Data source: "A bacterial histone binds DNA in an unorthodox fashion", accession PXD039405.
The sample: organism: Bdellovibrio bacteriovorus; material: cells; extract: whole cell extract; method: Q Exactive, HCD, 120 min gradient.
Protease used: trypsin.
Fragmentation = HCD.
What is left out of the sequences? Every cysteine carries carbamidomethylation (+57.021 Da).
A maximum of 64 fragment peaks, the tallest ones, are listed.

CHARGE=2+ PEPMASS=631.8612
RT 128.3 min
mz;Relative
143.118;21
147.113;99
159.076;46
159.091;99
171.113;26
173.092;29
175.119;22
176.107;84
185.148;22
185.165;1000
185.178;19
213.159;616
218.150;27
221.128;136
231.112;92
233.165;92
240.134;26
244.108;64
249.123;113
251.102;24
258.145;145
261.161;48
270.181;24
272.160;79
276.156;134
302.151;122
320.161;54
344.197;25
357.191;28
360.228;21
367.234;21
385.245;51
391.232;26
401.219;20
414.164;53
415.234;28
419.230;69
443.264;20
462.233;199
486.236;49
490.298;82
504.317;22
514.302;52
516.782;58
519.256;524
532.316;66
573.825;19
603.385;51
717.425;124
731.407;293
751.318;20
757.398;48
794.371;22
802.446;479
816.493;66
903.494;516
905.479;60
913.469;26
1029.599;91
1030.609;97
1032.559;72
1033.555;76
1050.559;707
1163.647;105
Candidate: VLFTAVLGWEK
Chance of being right: 99%
Mods: none; Theoretical neutral mass: 1261.7071 Da; Precursor error: +0.6 ppm; Bond coverage: 9 of 10; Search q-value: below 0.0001; Species: Bdellovibrio bacteriovorus; Order taken from the database: V6-L7
Assignments:
143.118 AV-28 internal
147.113 y1
159.091 W immonium
171.113 AV internal
173.092 TA internal
185.165 a2
213.159 b2
221.128 FT-28 internal
231.112 FT-18 internal
233.165 LF-28 internal
244.108 GW internal
249.123 FT internal
258.145 y2-18
261.161 LF internal
270.181 VLG internal
272.160 TAV internal
276.156 y2
302.151 FTA-18 internal
320.161 FTA internal
357.191 LGW internal
360.228 b3
385.245 TAVL internal
419.230 FTAV internal
443.264 b4-18
462.233 y3
486.236 LGWE internal
504.317 a5
514.302 b5-18
516.782 y9-18^2+
519.256 y4
532.316 b5
731.407 y6
802.446 y7
903.494 y8
1032.559 y9-18
1033.555 y9-18 isotope
1050.559 y9
1163.647 y10